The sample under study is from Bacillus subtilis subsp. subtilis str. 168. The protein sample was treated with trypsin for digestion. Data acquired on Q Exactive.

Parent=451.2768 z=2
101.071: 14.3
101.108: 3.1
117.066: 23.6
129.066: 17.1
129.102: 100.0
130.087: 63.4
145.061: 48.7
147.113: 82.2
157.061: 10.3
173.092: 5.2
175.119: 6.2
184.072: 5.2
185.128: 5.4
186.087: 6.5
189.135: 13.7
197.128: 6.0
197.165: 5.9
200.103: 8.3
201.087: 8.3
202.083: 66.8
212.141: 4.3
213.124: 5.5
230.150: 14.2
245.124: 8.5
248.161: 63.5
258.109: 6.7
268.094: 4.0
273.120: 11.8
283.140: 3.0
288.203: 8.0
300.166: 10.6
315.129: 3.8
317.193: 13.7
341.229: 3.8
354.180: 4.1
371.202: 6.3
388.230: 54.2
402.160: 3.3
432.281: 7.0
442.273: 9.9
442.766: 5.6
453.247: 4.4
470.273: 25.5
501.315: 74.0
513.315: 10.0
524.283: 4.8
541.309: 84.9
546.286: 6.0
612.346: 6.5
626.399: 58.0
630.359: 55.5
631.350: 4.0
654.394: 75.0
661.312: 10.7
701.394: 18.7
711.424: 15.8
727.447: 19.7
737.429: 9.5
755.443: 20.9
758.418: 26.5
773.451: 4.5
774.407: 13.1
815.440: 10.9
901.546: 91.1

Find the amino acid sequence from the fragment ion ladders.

For the precursor at m/z 451.2768 in charge state 2+, the neutral mass is 900.539 Da.

The y ions, taken from the C-terminus, build up from water plus a proton (19.018):
y1 147.113: +128.095 = K
y2 248.161: +101.048 = T
y4 432.281: +184.120 = a gap (could be A + L/I, in either order)
Remaining mass between the last y ion and MH+: 469.27 = an unread stretch

b ladder (N-terminus first), start = proton (1.007):
b(n) 341.229: +340.222 = an unread stretch
b(n) 470.273: +129.044 = E
b(n) 541.309: +71.036 = A
b(n) 654.394: +113.085 = L/I
b(n) 755.443: +101.049 = T
From the last b ion to the whole peptide (MH+ - H2O): 128.09 = K

Sequence with mass gaps: [gap 340.222]EALTK. Leu and Ile weigh the same, so both are written L.

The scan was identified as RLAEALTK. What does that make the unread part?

340.222: RLA, 340.222 by calculation
The whole peptide comes to 900.539 Da, against 900.539 measured.

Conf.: 0.99
Marked peaks:
- imm K, 101.108
- y1-H2O, 129.102
- y1-NH3, 130.087
- y1, 147.113
- y2-H2O, 230.150
- y2, 248.161
- b3, 341.229
- y4, 432.281
- p-H2O++, 442.273
- p-NH3++, 442.766
- b4-NH3, 453.247
- b4, 470.273
- a5, 513.315
- b5-NH3, 524.283
- b5, 541.309
- a6, 626.399
- b6, 654.394
- a7, 727.447
- b7-H2O, 737.429
- b7, 755.443
- p, 901.546